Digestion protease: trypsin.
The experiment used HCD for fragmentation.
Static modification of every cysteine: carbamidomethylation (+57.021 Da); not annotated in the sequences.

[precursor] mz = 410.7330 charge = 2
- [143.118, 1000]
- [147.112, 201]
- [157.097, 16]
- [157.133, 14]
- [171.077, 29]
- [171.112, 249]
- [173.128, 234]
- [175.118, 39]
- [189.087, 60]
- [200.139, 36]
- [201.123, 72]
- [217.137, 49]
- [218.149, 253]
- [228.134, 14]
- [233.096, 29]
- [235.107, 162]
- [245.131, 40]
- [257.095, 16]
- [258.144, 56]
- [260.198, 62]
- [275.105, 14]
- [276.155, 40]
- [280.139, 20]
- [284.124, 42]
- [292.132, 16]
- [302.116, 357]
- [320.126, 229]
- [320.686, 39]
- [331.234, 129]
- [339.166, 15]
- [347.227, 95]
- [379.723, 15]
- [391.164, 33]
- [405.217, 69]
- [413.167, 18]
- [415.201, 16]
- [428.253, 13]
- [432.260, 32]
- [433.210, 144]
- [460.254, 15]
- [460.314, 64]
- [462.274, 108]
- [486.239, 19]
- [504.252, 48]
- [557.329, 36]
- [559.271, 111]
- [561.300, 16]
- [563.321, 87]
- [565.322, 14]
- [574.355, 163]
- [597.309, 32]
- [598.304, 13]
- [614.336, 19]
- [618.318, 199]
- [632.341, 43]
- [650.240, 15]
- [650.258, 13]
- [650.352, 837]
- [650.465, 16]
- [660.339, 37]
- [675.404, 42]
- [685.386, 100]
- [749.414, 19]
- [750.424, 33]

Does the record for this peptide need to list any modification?
The answer is no.

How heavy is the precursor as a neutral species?
First m/z − 1.00728, then × 2: 819.451 Da.

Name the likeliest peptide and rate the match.
AVSTMIAK (99%)

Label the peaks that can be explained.
143.118: a2
147.112: y1
171.077: internal ST-H2O
171.112: b2
189.087: internal ST
200.139: y2-H2O
201.123: y2-NH3
217.137: internal MI-CO
218.149: y2
233.096: internal TM
245.131: internal MI
258.144: b3
302.116: internal STM-H2O
320.126: internal STM
331.234: y3
433.210: internal STMI
462.274: y4
563.321: y5
632.341: y6-H2O
650.352: y6
749.414: y7

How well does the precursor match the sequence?
Using the theoretical m/z of 410.7335, one obtains an error of -1.2 ppm.

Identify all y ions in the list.
y1, y2, y3, y4, y5, y6 and y7.